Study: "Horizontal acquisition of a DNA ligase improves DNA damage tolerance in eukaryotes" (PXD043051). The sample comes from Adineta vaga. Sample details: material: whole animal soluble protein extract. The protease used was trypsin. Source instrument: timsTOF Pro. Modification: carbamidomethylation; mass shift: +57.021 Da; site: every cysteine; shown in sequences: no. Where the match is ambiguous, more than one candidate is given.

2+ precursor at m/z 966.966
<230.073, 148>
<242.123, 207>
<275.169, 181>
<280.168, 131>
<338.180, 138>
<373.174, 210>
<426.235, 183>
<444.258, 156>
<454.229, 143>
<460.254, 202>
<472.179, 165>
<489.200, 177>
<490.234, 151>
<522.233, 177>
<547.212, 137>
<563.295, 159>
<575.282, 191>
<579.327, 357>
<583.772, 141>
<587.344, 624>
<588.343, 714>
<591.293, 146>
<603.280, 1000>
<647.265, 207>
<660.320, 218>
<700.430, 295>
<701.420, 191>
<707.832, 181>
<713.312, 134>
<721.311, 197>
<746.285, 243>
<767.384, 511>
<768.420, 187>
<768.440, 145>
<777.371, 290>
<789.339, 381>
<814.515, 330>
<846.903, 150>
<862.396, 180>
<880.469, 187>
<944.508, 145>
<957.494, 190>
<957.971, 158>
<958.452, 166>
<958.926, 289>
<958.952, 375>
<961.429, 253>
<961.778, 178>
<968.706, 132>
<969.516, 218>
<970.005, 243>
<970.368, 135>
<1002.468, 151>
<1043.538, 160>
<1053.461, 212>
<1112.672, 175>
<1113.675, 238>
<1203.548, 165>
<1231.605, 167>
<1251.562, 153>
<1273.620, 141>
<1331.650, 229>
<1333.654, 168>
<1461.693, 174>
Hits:
1) KEDVMGETYLGMQIYR [0.99]
PTMs: none | Chemical formula: C84H133N21O27S2 | Calculated mass: 1931.9121 Da | Explained intensity: 32% | Backbone bonds with an ion: 10 of 15 | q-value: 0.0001 | Precursor neutral mass: 1931.917 Da
Peak identities:
* 338.180 = y2
* 373.174 = b3
* 454.229 = b4-H2O
* 575.282 = a5
* 579.327 = y4
* 583.772 = b10++
* 603.280 = b5
* 767.384 = y6
* 789.339 = b7
* 880.469 = y7
* 957.971 = prec-H2O++
* 958.452 = prec-NH3++
* 958.952 = prec-NH3++ 13C
* 1043.538 = y8
* 1053.461 = b9
* 1273.620 = y10
* 1461.693 = y12